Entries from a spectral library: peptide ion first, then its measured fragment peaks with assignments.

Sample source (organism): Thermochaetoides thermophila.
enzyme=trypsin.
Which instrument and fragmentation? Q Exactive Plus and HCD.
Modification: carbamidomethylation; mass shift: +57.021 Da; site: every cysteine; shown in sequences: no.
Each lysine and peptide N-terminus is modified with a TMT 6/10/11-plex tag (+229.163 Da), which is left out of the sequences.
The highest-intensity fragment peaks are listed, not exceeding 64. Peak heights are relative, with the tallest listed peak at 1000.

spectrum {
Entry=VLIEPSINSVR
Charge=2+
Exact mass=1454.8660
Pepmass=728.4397
peak | mass | Abundance | Annotation
:--- | :--- | :--- | :---
1 | 772.429 | 1000 | y7
2 | 1127.639 | 926 | y10
3 | 684.448 | 772 | b4
4 | 230.169 | 692 | intact tag
5 | 1301.754 | 685 | 
6 | 329.237 | 623 | b1
7 | 1298.744 | 545 | 
8 | 1300.753 | 536 | 
9 | 442.321 | 519 | b2
10 | 1014.556 | 477 | y9
11 | 901.472 | 417 | y8
12 | 301.243 | 370 | a1
13 | 555.405 | 328 | b3
14 | 175.118 | 290 | y1
15 | 1226.708 | 238 | 
16 | 868.532 | 225 | b6
17 | 248.180 | 190 | 
18 | 719.930 | 147 | precursor-NH3(2+)
19 | 1297.745 | 146 | 
20 | 719.437 | 133 | precursor-H2O(2+)
21 | 850.522 | 118 | b6-H2O
22 | 755.404 | 116 | y7-NH3
23 | 173.471 | 92 | 
24 | 981.615 | 90 | b7
25 | 656.453 | 87 | a4
26 | 1182.693 | 79 | b9
27 | 1281.737 | 77 | 
28 | 485.310 | 70 | 
29 | 120.080 | 68 | 
30 | 458.234 | 66 | y4-NH3
31 | 1095.663 | 64 | b8
32 | 412.218 | 62 | internal-PSIN
33 | 173.462 | 62 | 
34 | 1283.729 | 61 | 
35 | 527.410 | 59 | a3
36 | 173.149 | 58 | 
37 | 414.327 | 57 | a2
38 | 274.187 | 49 | y2
39 | 1164.678 | 45 | b9-H2O
40 | 343.252 | 45 | 
41 | 158.092 | 42 | y1-NH3
42 | 582.842 | 42 | 
43 | 631.361 | 40 | 
44 | 754.418 | 39 | y7-H2O
45 | 110.071 | 39 | 
46 | 361.219 | 39 | y3
47 | 883.463 | 39 | y8-H2O
48 | 713.932 | 39 | 
49 | 953.618 | 39 | a7
50 | 344.192 | 37 | y3-NH3
51 | 713.432 | 35 | 
52 | 186.152 | 34 | 
53 | 1263.742 | 34 | b10-H2O
54 | 732.406 | 33 | 
55 | 1280.724 | 33 | 
56 | 792.943 | 33 | 
57 | 257.160 | 32 | y2-NH3
58 | 328.235 | 30 | 
59 | 963.608 | 30 | b7-H2O
60 | 1110.619 | 28 | y10-NH3
61 | 475.260 | 28 | y4
62 | 707.429 | 27 | 
63 | 675.375 | 27 | y6
64 | 591.850 | 27 | 
}
Chance of being right: 0.99

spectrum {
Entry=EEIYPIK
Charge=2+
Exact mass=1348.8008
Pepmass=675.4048
peak | mass | Abundance | Annotation
:--- | :--- | :--- | :---
1 | 586.411 | 1000 | y3
2 | 764.401 | 843 | b4
3 | 230.170 | 703 | intact tag
4 | 376.274 | 599 | y1
5 | 248.180 | 586 | 
6 | 822.445 | 579 | 
7 | 601.338 | 571 | b3
8 | 488.254 | 562 | b2
9 | 749.475 | 507 | y4
10 | 1195.689 | 454 | 
11 | 1192.681 | 442 | 
12 | 529.317 | 376 | 
13 | 359.212 | 250 | b1
14 | 173.466 | 225 | 
15 | 416.233 | 192 | 
16 | 862.558 | 181 | y5
17 | 1006.566 | 167 | 
18 | 991.601 | 165 | y6
19 | 502.316 | 152 | 
20 | 933.046 | 148 | 
21 | 974.537 | 148 | b6
22 | 573.343 | 145 | a3
23 | 638.376 | 145 | 
24 | 736.407 | 143 | a4
25 | 1191.681 | 137 | 
26 | 501.814 | 129 | 
27 | 110.071 | 127 | 
28 | 734.425 | 124 | 
29 | 1120.645 | 113 | 
30 | 175.118 | 107 | 
31 | 588.841 | 105 | 
32 | 501.321 | 102 | 
33 | 331.217 | 102 | a1
34 | 460.259 | 97 | a2
35 | 473.328 | 96 | 
36 | 836.506 | 91 | 
37 | 232.140 | 87 | 
38 | 906.506 | 84 | 
39 | 861.451 | 83 | b5
40 | 609.381 | 81 | 
41 | 477.323 | 78 | 
42 | 345.196 | 78 | 
43 | 644.899 | 75 | 
44 | 935.535 | 75 | 
45 | 758.387 | 74 | 
46 | 120.080 | 74 | 
47 | 992.620 | 72 | 
48 | 136.075 | 70 | imm Y
49 | 666.402 | 70 | precursor-H2O(2+)
50 | 673.411 | 69 | 
51 | 489.360 | 66 | y2
52 | 515.258 | 65 | 
53 | 1121.633 | 65 | 
54 | 498.230 | 64 | 
55 | 625.891 | 63 | 
56 | 661.722 | 61 | 
57 | 687.907 | 59 | 
58 | 725.393 | 59 | 
59 | 932.545 | 56 | 
60 | 558.859 | 54 | 
61 | 806.464 | 53 | 
62 | 585.410 | 52 | 
63 | 343.252 | 51 | 
64 | 388.239 | 49 | 
}
Chance of being right: 0.99

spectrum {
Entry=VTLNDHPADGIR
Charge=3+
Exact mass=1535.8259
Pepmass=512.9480
peak | mass | Abundance | Annotation
:--- | :--- | :--- | :---
1 | 628.340 | 1000 | y6
2 | 772.439 | 918 | b5
3 | 110.071 | 561 | imm H
4 | 345.223 | 285 | y3
5 | 531.288 | 178 | y5
6 | 314.673 | 169 | y6(2+)
7 | 441.255 | 140 | 
8 | 657.412 | 124 | b4
9 | 543.369 | 111 | b3
10 | 430.286 | 108 | b2
11 | 455.253 | 107 | b6(2+)
12 | 175.119 | 98 | y1
13 | 460.251 | 90 | y4
14 | 329.238 | 84 | b1
15 | 909.498 | 80 | b6
16 | 230.170 | 77 | intact tag
17 | 432.742 | 67 | 
18 | 506.944 | 61 | precursor-H2O(3+)
19 | 248.180 | 54 | 
20 | 765.400 | 51 | y7
21 | 376.275 | 49 | 
22 | 625.321 | 46 | b10(2+)
23 | 771.437 | 45 | 
24 | 596.811 | 41 | b9(2+)
25 | 700.454 | 40 | 
26 | 225.098 | 40 | internal-DH-CO
27 | 383.203 | 39 | y7(2+)
28 | 611.310 | 35 | y6-NH3
29 | 341.144 | 33 | internal-PADG
30 | 881.505 | 32 | a6
31 | 423.736 | 31 | 
32 | 432.249 | 31 | 
33 | 301.243 | 30 | a1
34 | 284.123 | 28 | internal-PAD
35 | 891.488 | 27 | b6-H2O
36 | 141.102 | 27 | internal-PA-CO
37 | 674.440 | 26 | 
38 | 426.234 | 25 | 
39 | 158.092 | 24 | y1-NH3
40 | 430.249 | 21 | 
41 | 169.097 | 20 | internal-PA
42 | 604.803 | 20 | y11(2+)
43 | 173.464 | 20 | 
44 | 994.469 | 19 | y9
45 | 610.330 | 19 | y6-H2O
46 | 755.423 | 18 | 
47 | 880.428 | 17 | y8
48 | 374.198 | 15 | y7-H2O(2+)
49 | 667.863 | 14 | 
50 | 691.862 | 14 | 
51 | 515.374 | 14 | a3
52 | 143.118 | 14 | 
53 | 136.075 | 14 | 
54 | 674.350 | 14 | 
55 | 236.066 | 13 | 
56 | 454.227 | 13 | internal-PADGI
57 | 235.118 | 13 | internal-HP
58 | 253.093 | 13 | internal-DH
59 | 446.247 | 13 | b6-H2O(2+)
60 | 473.328 | 13 | 
61 | 539.296 | 13 | b8(2+)
62 | 575.279 | 12 | 
63 | 328.196 | 12 | y3-NH3
64 | 560.397 | 12 | 
}
Chance of being right: 0.99

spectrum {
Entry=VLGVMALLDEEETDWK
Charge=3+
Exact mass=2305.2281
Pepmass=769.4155
peak | mass | Abundance | Annotation
:--- | :--- | :--- | :---
1 | 800.488 | 1000 | b6
2 | 562.354 | 699 | y2
3 | 913.572 | 620 | b7
4 | 729.452 | 486 | b5
5 | 376.275 | 460 | y1
6 | 598.411 | 391 | b4
7 | 778.428 | 376 | y4
8 | 677.381 | 303 | y3
9 | 907.471 | 225 | y5
10 | 400.747 | 223 | 
11 | 1026.655 | 170 | b8
12 | 1141.681 | 146 | b9
13 | 1036.512 | 132 | y6
14 | 1280.581 | 131 | y8
15 | 365.229 | 106 | 
16 | 245.076 | 102 | internal-DE
17 | 259.092 | 87 | internal-EE
18 | 230.169 | 85 | intact tag
19 | 457.289 | 84 | 
20 | 499.342 | 80 | b3
21 | 159.091 | 68 | imm W
22 | 889.460 | 66 | y5-H2O
23 | 1165.555 | 61 | y7
24 | 241.081 | 59 | internal-EE-H2O
25 | 329.238 | 58 | b1
26 | 374.119 | 57 | internal-DEE
27 | 442.321 | 56 | b2
28 | 217.081 | 50 | internal-TD
29 | 1270.729 | 50 | b10
30 | 342.201 | 49 | internal-LLD
31 | 1262.567 | 47 | y8-H2O
32 | 1018.504 | 47 | y6-H2O
33 | 1147.547 | 43 | y7-H2O
34 | 799.486 | 41 | 
35 | 229.117 | 40 | internal-LD
36 | 570.416 | 40 | a4
37 | 358.160 | 37 | internal-LDE
38 | 104.053 | 33 | imm M
39 | 513.831 | 32 | 
40 | 231.097 | 31 | internal-ET
41 | 1393.671 | 30 | y9
42 | 173.463 | 30 | 
43 | 885.575 | 29 | a7
44 | 213.086 | 29 | internal-ET-H2O
45 | 772.496 | 28 | a6
46 | 760.417 | 24 | y4-H2O
47 | 561.350 | 23 | 
48 | 1399.770 | 23 | b11
49 | 503.161 | 22 | internal-DEEE
50 | 490.320 | 21 | 
51 | 356.108 | 21 | internal-DEE-H2O
52 | 912.567 | 20 | 
53 | 328.112 | 20 | 
54 | 413.238 | 20 | internal-ALLD
55 | 375.270 | 19 | 
56 | 199.180 | 19 | internal-LL-CO
57 | 195.076 | 18 | 
58 | 728.452 | 17 | 
59 | 227.174 | 17 | internal-LL
60 | 1000.492 | 17 | 
61 | 487.202 | 16 | internal-LDEE
62 | 589.385 | 16 | 
63 | 301.242 | 16 | a1
64 | 185.128 | 16 | internal-AL
}
Chance of being right: 0.99